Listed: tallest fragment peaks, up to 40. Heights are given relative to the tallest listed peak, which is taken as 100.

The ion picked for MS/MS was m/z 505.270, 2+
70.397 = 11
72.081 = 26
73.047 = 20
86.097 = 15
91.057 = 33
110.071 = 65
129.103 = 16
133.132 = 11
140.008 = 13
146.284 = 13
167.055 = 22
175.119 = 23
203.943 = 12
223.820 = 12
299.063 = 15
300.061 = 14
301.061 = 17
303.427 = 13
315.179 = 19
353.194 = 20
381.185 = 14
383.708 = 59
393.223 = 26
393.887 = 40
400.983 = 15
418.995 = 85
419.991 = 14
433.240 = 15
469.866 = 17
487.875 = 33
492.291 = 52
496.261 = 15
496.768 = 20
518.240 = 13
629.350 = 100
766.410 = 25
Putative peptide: GSVHHVAFR
Assignment confidence: 0.99
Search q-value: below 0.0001
From protein: Hydroquinone-specific extradiol dioxygenase (BATR1942_04115, A0ABN3Z886)
Species: Bacillus atrophaeus
Order taken from the database: G1-S2, A7-F8
Annotation: 175.119 (y1+), 393.223 (y3+), 492.291 (y4+), 629.350 (y5+), 315.179 (y5++), 766.410 (y6+), 383.708 (y6++), 433.240 (y7++), 381.185 (b4+), 353.194 (a4+), 496.261 (p-H2O++), 72.081 (immonium V), 110.071 (immonium H)

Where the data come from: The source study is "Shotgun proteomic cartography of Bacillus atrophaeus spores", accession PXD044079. Sample source (organism): Bacillus atrophaeus ATCC 9372. Experimental condition: strain: ATCC 9372; material: spores; extract: SDS-PAGE single band, trypsin digest. Digestion enzyme: trypsin. Recorded on Q Exactive HF.